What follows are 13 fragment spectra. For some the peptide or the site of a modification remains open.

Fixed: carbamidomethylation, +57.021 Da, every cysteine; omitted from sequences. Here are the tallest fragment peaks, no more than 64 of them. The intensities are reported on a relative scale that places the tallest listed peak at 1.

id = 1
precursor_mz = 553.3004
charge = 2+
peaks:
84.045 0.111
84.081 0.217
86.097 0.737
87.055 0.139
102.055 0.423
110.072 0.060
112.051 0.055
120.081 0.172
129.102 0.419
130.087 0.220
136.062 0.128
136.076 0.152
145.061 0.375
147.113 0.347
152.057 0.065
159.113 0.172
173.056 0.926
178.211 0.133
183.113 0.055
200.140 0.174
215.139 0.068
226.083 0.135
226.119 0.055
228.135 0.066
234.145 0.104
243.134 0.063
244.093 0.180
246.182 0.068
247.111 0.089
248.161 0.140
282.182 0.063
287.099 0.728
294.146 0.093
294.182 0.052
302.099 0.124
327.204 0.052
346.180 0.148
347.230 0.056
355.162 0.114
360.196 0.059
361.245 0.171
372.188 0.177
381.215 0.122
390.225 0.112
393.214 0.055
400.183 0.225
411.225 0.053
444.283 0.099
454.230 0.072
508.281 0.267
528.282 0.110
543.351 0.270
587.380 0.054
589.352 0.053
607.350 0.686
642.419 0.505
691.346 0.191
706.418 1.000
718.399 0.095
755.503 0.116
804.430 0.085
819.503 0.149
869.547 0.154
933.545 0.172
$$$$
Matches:
- (ac)-EN(deam)IVVM(ox)LTK	0.80
- (ac)-ENIVVM(ox)LTK via the M+1 peak	0.10
Measured neutral mass: 1104.586 Da
Fragment ions (first sequence): 84.045 (E-H2O immonium); 84.081 (K-NH3 immonium); 86.097 (L/I immonium); 102.055 (E immonium); 129.102 (y1-H2O); 130.087 (y1-NH3); 147.113 (y1); 248.161 (y2); 346.180 (internal-VVM(ox)); 360.196 (internal-VM(ox)L); 361.245 (y3); 444.283 (y4-CH4SO); 508.281 (y4); 543.351 (y5-CH4SO); 607.350 (y5); 642.419 (y6-CH4SO); 706.418 (y6); 755.503 (y7-CH4SO); 819.503 (y7)

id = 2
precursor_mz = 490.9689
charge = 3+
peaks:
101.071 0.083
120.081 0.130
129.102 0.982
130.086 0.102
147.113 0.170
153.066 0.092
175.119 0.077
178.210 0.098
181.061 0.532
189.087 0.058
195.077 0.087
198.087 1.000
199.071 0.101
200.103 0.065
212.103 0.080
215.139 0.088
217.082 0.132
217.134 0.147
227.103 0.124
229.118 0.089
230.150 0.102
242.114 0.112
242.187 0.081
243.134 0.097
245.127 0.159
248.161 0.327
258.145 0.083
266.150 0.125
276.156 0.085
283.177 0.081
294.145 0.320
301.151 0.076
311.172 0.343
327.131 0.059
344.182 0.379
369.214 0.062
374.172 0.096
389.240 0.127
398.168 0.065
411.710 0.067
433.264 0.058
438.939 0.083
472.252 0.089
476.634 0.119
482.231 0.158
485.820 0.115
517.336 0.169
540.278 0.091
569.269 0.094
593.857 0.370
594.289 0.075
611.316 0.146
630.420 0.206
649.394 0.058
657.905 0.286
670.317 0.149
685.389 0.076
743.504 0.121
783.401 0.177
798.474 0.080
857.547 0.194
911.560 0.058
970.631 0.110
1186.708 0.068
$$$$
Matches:
- (ac)-IKSEINLLKIEK via the M+1 peak	0.99
Formula: C67H120N16O20; Intensity explained: 33%; Measured neutral mass: 1469.885 Da (M+1 peak)
Fragment ions: 129.102 (y1-H2O); 130.086 (y1-NH3); 147.113 (y1); 258.145 (y2-H2O); 276.156 (y2); 389.240 (y3); 438.939 (y11^3); 485.820 (y8^2); 517.336 (y4); 593.857 (y10^2); 630.420 (y5); 649.394 (y11-NH3^2); 657.905 (y11^2); 743.504 (y6); 857.547 (y7); 970.631 (y8); 1186.708 (y10)

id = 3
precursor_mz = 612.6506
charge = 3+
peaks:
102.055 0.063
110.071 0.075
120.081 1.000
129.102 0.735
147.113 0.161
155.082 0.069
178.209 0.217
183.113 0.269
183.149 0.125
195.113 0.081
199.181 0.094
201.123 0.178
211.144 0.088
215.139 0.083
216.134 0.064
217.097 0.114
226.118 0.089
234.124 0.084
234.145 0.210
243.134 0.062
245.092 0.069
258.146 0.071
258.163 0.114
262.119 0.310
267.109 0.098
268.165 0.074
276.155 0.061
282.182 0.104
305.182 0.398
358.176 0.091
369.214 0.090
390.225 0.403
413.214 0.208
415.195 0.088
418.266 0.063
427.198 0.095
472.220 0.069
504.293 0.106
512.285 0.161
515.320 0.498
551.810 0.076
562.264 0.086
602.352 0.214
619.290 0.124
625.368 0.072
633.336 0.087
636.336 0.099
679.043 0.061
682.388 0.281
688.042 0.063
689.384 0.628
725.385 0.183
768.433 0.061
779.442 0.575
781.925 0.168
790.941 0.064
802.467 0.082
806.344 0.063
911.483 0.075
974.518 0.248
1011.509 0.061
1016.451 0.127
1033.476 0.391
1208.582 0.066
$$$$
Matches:
- (pyro)-EVFNFNKGDISSPIASK via the M+1 peak	0.99
Formula: C83H127N21O26; Intensity explained: 61%; Measured neutral mass: 1834.930 Da (M+1 peak)
Fragment ions: 102.055 (E immonium); 120.081 (F immonium); 129.102 (y1-H2O); 147.113 (y1); 183.113 (a2); 183.149 (internal-PI-CO); 201.123 (y4-NH3^2); 211.144 (internal-PI); 216.134 (y2-H2O); 234.124 (internal-FN-CO); 234.145 (y2); 258.163 (y5^2); 262.119 (internal-FN); 282.182 (internal-PIA); 305.182 (y3); 358.176 (b3); 369.214 (internal-SPIA); 415.195 (internal-NKGD); 418.266 (y4); 472.220 (b4); 515.320 (y5); 551.810 (y11^2); 602.352 (y6); 619.290 (b5); 689.384 (y7); 802.467 (y8); 974.518 (y10); 1016.451 (b9-NH3); 1033.476 (b9)

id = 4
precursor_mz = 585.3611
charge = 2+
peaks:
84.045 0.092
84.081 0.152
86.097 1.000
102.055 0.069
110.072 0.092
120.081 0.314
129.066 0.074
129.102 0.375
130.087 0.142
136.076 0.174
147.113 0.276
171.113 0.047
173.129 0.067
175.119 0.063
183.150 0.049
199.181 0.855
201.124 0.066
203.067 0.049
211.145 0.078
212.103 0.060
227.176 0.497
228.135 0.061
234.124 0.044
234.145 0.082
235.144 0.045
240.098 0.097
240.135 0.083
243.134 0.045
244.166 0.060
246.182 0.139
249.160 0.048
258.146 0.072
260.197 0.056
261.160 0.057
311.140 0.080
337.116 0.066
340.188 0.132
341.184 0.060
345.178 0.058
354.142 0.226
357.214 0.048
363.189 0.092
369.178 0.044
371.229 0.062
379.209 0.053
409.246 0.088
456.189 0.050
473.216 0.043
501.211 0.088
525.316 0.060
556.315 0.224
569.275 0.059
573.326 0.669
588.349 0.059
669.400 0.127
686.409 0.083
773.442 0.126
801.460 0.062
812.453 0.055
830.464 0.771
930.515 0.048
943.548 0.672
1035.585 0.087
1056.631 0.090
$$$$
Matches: no confident match
Measured neutral mass: 1168.708 Da

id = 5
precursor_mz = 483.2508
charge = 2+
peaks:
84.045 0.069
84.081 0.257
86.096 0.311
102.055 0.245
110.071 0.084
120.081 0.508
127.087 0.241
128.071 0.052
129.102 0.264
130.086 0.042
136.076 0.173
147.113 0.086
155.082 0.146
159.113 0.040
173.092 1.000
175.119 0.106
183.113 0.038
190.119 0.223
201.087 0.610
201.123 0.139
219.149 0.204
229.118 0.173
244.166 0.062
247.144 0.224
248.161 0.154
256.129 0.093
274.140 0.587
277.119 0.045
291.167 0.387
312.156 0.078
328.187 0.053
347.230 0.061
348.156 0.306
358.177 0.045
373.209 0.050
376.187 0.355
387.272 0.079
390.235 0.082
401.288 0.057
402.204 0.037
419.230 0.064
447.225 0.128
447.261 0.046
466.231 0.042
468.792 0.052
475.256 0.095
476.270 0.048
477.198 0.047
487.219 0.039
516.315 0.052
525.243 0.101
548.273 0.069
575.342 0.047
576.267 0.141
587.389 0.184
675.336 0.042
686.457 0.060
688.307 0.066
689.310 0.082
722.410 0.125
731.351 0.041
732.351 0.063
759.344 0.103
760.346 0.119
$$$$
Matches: unassigned
Measured neutral mass: 964.487 Da

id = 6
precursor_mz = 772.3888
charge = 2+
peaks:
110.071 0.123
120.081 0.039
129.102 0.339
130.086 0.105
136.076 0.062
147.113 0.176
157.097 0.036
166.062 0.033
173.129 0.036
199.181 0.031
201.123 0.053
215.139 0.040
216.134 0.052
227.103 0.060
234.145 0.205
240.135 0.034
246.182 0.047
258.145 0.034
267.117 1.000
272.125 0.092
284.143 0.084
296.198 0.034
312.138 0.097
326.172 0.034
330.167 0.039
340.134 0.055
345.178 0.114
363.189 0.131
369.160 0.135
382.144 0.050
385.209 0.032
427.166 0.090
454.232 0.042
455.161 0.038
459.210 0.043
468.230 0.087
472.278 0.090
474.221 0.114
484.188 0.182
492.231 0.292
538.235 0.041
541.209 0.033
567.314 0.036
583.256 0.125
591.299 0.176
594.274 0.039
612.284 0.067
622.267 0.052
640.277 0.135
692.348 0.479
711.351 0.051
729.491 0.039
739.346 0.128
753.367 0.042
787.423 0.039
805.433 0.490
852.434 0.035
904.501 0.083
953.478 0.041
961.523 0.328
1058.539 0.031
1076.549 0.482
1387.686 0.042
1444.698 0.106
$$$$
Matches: unassigned
Measured neutral mass: 1542.763 Da

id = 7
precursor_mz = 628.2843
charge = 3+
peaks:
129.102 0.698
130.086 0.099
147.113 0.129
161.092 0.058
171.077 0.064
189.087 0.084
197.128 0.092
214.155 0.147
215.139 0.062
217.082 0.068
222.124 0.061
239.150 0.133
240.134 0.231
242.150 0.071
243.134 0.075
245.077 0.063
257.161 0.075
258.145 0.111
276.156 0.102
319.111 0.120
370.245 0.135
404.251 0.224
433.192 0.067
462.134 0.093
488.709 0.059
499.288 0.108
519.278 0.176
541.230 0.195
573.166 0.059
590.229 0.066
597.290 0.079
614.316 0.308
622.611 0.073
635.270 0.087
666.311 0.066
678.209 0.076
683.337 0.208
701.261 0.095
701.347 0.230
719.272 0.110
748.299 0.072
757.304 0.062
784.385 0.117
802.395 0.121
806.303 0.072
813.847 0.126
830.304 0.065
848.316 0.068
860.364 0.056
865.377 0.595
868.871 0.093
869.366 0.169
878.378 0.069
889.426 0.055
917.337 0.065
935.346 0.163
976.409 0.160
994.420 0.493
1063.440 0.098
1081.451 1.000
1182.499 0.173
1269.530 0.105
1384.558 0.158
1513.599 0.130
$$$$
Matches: no reliable match
Measured neutral mass: 1881.831 Da

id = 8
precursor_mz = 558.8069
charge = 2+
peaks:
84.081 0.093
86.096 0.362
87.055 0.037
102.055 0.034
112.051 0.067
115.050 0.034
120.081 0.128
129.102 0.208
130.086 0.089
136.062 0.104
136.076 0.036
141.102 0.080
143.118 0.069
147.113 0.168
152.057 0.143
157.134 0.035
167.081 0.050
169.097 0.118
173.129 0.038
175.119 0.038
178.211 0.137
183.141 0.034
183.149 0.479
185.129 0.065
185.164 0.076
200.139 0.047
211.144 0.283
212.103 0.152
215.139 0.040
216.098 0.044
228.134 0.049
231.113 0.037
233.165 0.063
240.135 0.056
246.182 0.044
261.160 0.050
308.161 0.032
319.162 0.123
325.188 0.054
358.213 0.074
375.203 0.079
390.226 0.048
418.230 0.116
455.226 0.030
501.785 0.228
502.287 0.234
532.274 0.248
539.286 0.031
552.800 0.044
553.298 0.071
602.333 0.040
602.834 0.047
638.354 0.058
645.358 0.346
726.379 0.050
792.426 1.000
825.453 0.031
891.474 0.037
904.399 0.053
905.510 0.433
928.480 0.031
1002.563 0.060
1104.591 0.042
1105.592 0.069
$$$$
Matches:
- (ac)-APLFINVGDK via the M+1 peak	0.90
Formula: C52H82N12O15; Intensity explained: 68%; Measured neutral mass: 1115.599 Da (M+1 peak)
Fragment ions: 84.081 (K-NH3 immonium); 86.096 (L/I immonium); 87.055 (N immonium); 120.081 (F immonium); 129.102 (y1-H2O); 130.086 (y1-NH3); 147.113 (y1); 183.149 (internal-PL-CO); 200.139 (internal-IN-CO); 211.144 (internal-PL); 228.134 (internal-IN); 233.165 (internal-LF-CO); 261.160 (internal-LF); 319.162 (y3); 358.213 (internal-PLF); 375.203 (internal-FIN); 418.230 (y4); 501.785 (y9^2); 502.287 (y9^2 iso1); 532.274 (y5); 645.358 (y6); 792.426 (y7); 905.510 (y8); 1002.563 (y9)

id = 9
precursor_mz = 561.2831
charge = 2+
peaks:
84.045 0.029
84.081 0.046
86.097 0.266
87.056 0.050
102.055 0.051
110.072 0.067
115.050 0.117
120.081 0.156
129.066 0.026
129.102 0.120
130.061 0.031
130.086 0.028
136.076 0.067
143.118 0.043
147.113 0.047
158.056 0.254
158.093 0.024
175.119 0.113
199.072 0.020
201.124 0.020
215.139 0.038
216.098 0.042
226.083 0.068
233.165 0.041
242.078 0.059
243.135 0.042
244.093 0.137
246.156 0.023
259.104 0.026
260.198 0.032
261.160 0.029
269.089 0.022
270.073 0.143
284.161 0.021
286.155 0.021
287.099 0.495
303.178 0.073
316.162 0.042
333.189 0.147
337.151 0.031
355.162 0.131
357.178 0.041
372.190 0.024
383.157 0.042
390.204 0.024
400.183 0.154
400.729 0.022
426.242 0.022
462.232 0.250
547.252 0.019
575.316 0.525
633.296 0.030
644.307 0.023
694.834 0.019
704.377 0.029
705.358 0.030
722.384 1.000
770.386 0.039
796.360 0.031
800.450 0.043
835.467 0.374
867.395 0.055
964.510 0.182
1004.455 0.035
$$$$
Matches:
- (ac)-N(deam)ELFLESAR	0.90
Formula: C49H76N12O18; Intensity explained: 55%; Measured neutral mass: 1120.552 Da
Fragment ions: 84.045 (E-H2O immonium); 86.097 (L/I immonium); 102.055 (E immonium); 120.081 (F immonium); 158.093 (y1-NH3); 175.119 (y1); 215.139 (internal-EL-CO); 233.165 (internal-LF-CO); 243.135 (internal-EL); 246.156 (y2); 261.160 (internal-LF); 316.162 (y3-NH3); 333.189 (y3); 372.190 (internal-ELF-H2O); 390.204 (internal-ELF); 462.232 (y4); 575.316 (y5); 704.377 (y6-H2O); 705.358 (y6-NH3); 722.384 (y6); 835.467 (y7); 964.510 (y8)

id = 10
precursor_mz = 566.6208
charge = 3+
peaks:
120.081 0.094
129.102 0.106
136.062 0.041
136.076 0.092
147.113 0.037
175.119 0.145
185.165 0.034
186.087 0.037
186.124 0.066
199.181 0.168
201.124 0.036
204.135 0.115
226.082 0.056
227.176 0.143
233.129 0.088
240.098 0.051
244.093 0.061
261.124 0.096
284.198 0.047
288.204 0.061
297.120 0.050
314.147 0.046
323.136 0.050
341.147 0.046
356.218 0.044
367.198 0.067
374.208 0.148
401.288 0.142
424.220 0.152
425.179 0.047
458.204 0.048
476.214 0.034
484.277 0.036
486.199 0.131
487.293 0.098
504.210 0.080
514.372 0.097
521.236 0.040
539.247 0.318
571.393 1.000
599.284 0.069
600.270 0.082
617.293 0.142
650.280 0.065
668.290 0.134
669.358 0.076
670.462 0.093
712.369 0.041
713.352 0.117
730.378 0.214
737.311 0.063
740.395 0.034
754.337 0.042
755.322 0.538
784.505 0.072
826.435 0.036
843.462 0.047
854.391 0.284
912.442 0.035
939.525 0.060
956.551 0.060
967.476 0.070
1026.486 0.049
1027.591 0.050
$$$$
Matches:
- ENPYLLIVSEN(deam)GYGK via the M+1 peak	0.99
Formula: C77H117N17O26; Intensity explained: 60%; Measured neutral mass: 1696.841 Da (M+1 peak)
Fragment ions: 129.102 (y1-H2O); 136.076 (Y immonium); 147.113 (y1); 186.124 (y2-H2O); 199.181 (internal-LL-CO); 204.135 (y2); 226.082 (b2-H2O); 227.176 (internal-LL); 233.129 (internal-PY-CO); 244.093 (b2); 261.124 (internal-PY); 323.136 (b3-H2O); 341.147 (b3); 367.198 (y3); 374.208 (internal-PYL); 424.220 (y4); 476.214 (a4); 486.199 (b4-H2O); 487.293 (internal-PYLL); 504.210 (b4); 539.247 (y5); 599.284 (b5-H2O); 600.270 (b5-NH3); 617.293 (b5); 650.280 (y6-H2O); 668.290 (y6); 712.369 (b6-H2O); 713.352 (b6-NH3); 730.378 (b6); 737.311 (y7-H2O); 755.322 (y7); 826.435 (b7-NH3); 843.462 (b7); 854.391 (y8); 967.476 (y9)

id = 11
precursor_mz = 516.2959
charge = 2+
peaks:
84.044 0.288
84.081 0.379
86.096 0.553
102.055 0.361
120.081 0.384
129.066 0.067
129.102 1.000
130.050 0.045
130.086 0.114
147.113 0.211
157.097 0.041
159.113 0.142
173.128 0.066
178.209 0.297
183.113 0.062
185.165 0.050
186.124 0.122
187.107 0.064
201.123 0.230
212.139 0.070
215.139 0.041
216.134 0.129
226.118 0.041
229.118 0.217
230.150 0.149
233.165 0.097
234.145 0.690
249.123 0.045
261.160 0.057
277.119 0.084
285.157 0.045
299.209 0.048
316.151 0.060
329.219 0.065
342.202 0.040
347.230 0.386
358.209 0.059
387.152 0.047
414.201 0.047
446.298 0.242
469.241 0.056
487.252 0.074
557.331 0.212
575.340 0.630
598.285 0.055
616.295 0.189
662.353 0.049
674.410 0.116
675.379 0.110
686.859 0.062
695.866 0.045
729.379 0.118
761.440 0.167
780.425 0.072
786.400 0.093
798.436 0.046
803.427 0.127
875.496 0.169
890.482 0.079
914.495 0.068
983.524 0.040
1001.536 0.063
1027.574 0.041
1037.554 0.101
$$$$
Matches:
- RNN(deam)ISLVSK	0.60
- RN(deam)NISLVSK	0.35
Measured neutral mass: 1030.577 Da
Fragment ions (first sequence): 84.081 (K-NH3 immonium); 86.096 (L/I immonium); 129.102 (y1-H2O); 130.086 (y1-NH3); 147.113 (y1); 215.139 (y4-NH3^2); 216.134 (y2-H2O); 234.145 (y2); 316.151 (internal-N(deam)IS); 446.298 (y4); 761.440 (y7)

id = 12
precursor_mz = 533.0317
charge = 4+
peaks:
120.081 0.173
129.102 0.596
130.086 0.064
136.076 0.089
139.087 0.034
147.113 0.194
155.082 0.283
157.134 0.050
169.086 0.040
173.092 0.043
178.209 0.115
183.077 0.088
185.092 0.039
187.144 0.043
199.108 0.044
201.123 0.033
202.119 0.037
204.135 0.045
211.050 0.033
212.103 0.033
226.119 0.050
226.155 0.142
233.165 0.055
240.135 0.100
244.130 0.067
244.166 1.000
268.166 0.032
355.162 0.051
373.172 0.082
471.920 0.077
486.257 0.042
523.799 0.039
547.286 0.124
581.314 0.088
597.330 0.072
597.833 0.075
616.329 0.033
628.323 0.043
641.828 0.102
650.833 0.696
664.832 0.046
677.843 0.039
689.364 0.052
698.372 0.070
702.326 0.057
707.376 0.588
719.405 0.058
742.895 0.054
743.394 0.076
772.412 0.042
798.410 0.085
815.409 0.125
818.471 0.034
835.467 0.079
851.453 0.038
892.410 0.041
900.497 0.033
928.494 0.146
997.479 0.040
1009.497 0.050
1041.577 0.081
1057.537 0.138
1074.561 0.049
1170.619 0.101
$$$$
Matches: none found
Measured neutral mass: 2128.098 Da

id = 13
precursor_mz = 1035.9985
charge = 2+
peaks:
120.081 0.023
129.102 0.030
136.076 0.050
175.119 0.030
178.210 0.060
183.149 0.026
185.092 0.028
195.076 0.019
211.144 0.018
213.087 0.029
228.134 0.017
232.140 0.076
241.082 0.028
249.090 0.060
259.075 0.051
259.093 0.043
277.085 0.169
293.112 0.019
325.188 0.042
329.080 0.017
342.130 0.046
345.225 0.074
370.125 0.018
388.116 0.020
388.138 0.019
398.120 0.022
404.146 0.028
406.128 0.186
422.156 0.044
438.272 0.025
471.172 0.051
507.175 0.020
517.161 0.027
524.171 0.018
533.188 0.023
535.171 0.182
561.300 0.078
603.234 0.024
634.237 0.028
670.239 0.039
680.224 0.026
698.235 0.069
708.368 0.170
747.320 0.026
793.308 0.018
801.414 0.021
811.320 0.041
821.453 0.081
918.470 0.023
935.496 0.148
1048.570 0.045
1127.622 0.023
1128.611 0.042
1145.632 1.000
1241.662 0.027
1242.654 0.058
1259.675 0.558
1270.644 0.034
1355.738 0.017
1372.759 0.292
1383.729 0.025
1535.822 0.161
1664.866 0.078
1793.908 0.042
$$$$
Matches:
- M(ox)EEEYLNPINIFSEIGR via the M+1 peak	0.99
Formula: C91H140N22O31S; Intensity explained: 93%; Measured neutral mass: 2069.982 Da (M+1 peak)
Fragment ions: 120.081 (F immonium); 136.076 (Y immonium); 175.119 (y1); 183.149 (internal-PI-CO); 211.144 (internal-PI); 213.087 (b2-CH4SO); 228.134 (internal-LN); 232.140 (y2); 241.082 (internal-EE-H2O); 249.090 (a2); 259.075 (b2-H2O); 259.093 (internal-EE); 277.085 (b2); 293.112 (internal-EY); 325.188 (internal-LNP); 342.130 (b3-CH4SO); 345.225 (y3); 370.125 (internal-EEE-H2O); 388.116 (b3-H2O); 388.138 (internal-EEE); 404.146 (internal-EEY-H2O); 406.128 (b3); 422.156 (internal-EEY); 438.272 (internal-LNPI); 471.172 (b4-CH4SO); 507.175 (a4); 517.161 (b4-H2O); 535.171 (b4); 561.300 (y5); 634.237 (b5-CH4SO); 670.239 (a5); 680.224 (b5-H2O); 698.235 (b5); 708.368 (y6); 747.320 (b6-CH4SO); 793.308 (b6-H2O); 811.320 (b6); 821.453 (y7); 918.470 (y8-NH3); 935.496 (y8); 1048.570 (y9); 1127.622 (y10-H2O); 1128.611 (y10-NH3); 1145.632 (y10); 1241.662 (y11-H2O); 1242.654 (y11-NH3); 1259.675 (y11); 1355.738 (y12-NH3); 1372.759 (y12); 1535.822 (y13); 1664.866 (y14); 1793.908 (y15)

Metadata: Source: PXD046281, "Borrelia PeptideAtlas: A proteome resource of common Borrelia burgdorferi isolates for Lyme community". Organism(s): Borreliella burgdorferi.